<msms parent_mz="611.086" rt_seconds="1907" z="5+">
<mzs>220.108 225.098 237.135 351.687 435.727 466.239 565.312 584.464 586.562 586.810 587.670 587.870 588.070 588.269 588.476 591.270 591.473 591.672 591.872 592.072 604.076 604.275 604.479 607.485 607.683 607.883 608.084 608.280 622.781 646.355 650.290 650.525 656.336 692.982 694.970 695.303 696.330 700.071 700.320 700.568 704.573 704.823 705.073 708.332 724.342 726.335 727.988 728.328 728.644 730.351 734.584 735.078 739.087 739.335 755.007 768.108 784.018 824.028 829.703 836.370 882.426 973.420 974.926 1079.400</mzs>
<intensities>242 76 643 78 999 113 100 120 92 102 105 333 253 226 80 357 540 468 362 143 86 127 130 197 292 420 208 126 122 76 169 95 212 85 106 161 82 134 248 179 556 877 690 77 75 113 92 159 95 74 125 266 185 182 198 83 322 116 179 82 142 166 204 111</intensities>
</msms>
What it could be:
  VHSLQHSGEKPFRC(cam)ENC(cam)DERFQYK (prob. 0.60)
  VHSLQHSGEKPFRC(cam)ENC(cam)N(deam)ERFQYK (prob. 0.10)
  anything else (prob. 0.30)
The fragments do not clearly separate these candidates.
Observed mass: 3050.394 Da
Interpreted peaks, taking the likeliest candidate: 435.727 = y6 2+ | 237.135 = b2 | 591.473 = y23 5+ 13C | 591.672 = y23 5+ 13C2 | 607.883 = prec-NH3 5+ 13C | 591.872 = y23 5+ 13C3 | 591.270 = y23 5+ | 784.018 = y18 3+ | 607.683 = prec-NH3 5+ | 608.084 = prec-NH3 5+ 13C2 | 974.926 = y14 2+ | 755.007 = y17 3+ | 607.485 = prec-H2O 5+ | 829.703 = y19 3+ | 650.290 = y14 3+ | 728.328 = b18 3+ 13C | 608.280 = prec-NH3 5+ 13C3 | 466.239 = internal HSLQ | 565.312 = b5 | 727.988 = b18 3+ | 692.982 = y15 3+ | 351.687 = b6 2+

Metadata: Sample: Homo sapiens. The sample: strain: U2OS; treatment: hydroxyurea; time: 2 h; extract: His10-SUMO-2 conjugate purification (denaturing). Protease used: trypsin. For these spectra the fragmentation method was HCD.